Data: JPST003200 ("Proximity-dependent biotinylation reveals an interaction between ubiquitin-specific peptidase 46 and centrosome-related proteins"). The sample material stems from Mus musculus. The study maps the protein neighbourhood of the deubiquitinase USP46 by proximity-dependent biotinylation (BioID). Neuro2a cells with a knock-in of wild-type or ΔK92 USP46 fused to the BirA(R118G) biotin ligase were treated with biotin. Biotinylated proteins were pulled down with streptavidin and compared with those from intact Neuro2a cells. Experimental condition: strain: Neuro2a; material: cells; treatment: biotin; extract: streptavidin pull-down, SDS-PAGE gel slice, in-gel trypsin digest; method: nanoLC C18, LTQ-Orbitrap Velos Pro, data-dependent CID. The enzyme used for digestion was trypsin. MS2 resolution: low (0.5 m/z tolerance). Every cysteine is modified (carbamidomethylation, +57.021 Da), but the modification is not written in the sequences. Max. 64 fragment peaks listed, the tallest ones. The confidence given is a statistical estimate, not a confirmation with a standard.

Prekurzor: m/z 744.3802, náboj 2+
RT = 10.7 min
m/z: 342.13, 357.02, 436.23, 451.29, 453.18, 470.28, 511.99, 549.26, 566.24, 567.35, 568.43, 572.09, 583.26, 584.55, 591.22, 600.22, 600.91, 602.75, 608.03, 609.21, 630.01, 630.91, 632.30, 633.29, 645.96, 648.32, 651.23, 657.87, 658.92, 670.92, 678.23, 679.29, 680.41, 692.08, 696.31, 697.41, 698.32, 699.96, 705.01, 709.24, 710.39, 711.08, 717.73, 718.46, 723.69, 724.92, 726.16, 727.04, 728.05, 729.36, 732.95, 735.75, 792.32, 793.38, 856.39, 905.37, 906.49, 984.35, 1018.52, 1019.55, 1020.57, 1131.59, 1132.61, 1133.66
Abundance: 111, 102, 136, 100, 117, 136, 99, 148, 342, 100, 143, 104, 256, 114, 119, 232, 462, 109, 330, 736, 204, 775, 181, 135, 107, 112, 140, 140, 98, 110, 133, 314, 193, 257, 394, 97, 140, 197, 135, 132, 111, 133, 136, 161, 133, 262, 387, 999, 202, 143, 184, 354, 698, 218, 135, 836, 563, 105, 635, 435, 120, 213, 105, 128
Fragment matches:
632.30	y5
792.32	y6
905.37	y7
1018.52	y8
1131.59	y9
357.02	b4
470.28	b5
583.26	b6
696.31	b7
856.39	b8
453.18	b5-NH3
679.29	b7-NH3
566.24	y9++ or b6-NH3
735.75	precursor-H2O++
697.41	b7 iso1
793.38	y6 iso1
906.49	y7 iso1
1019.55	y8 iso1
1132.61	y9 iso1
Peptide matches:
* GGNQLLLCDQELK: 0.99
Theoretical neutral mass: 1486.7450 Da
Matched intensity: 40%
Bond coverage: 5 of 12
Taxon: Mus musculus
Observed mass: 1486.746 Da
Order not shown by the fragments: G1-Q4, D9-K13